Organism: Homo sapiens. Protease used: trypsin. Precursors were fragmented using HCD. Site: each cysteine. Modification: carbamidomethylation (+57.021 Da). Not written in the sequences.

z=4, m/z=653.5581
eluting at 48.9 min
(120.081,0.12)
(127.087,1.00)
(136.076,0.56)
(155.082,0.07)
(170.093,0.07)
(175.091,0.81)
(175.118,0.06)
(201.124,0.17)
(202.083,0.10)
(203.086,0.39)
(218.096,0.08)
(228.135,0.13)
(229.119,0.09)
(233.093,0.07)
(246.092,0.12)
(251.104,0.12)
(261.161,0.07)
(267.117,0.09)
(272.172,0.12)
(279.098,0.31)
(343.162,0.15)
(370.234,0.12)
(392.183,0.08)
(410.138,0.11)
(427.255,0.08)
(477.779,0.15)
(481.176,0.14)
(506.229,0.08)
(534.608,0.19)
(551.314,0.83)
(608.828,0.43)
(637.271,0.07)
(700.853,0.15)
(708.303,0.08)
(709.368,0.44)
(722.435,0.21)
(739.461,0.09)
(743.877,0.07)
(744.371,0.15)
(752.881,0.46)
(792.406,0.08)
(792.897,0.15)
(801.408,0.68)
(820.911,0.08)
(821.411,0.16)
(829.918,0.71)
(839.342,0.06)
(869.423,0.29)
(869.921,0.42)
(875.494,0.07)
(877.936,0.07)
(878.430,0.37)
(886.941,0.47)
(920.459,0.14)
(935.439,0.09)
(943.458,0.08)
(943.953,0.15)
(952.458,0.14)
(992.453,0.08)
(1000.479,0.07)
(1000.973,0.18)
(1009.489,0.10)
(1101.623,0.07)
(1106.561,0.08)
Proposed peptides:
- AMYDLNMNGPSNSDFTNPLTRPR: near certain
Explained intensity: 89%
Cleavages seen: 16 of 22
Protein match: Kelch-like protein 10 (KLHL10, Q6JEL2)
Species: Homo sapiens
Precursor neutral mass: 2610.203 Da
Residues the ladder does not order: A1-M2, Y3-D4, N12-S13, P18-R21
Assignments: 120.081 (imm F); 127.087 (int(GP-28)); 136.076 (imm Y); 155.082 (int(GP)); 175.091 (a_2); 175.118 (y_1); 201.124 (int(DL-28)); 202.083 (int(SN)); 203.086 (b_2); 218.096 (int(NM-28)); 228.135 (int(LN)); 229.119 (int(DL)); 246.092 (int(NM)); 251.104 (int(YD-28)); 272.172 (y_2); 279.098 (int(YD)); 343.162 (int(DLN)); 370.234 (y_6(2+)); 392.183 (int(YDL)); 410.138 (int(MYD)); 427.255 (y_7(2+)); 477.779 (y_8(2+)); 481.176 (b_4); 506.229 (int(YDLN)); 534.608 (y_14(3+)); 551.314 (y_9(2+)); 608.828 (y_10(2+)); 700.853 (y_12-17(2+)); 708.303 (b_6); 709.368 (y_12(2+)); 722.435 (y_6-17); 739.461 (y_6); 743.877 (y_13-18(2+)); 744.371 (y_13-17(2+)); 752.881 (y_13(2+)); 792.406 (y_14-18(2+)); 792.897 (y_14-17(2+)); 801.408 (y_14(2+)); 820.911 (y_15-18(2+)); 821.411 (y_15-17(2+)); 829.918 (y_15(2+)); 839.342 (b_7); 877.936 (y_16-18(2+)); 878.430 (y_16-17(2+)); 886.941 (y_16(2+)); 943.458 (y_17-18(2+)); 943.953 (y_17-17(2+)); 952.458 (y_17(2+)); 1000.479 (y_18-18(2+)); 1000.973 (y_18-17(2+)); 1009.489 (y_18(2+)); 1101.623 (y_9)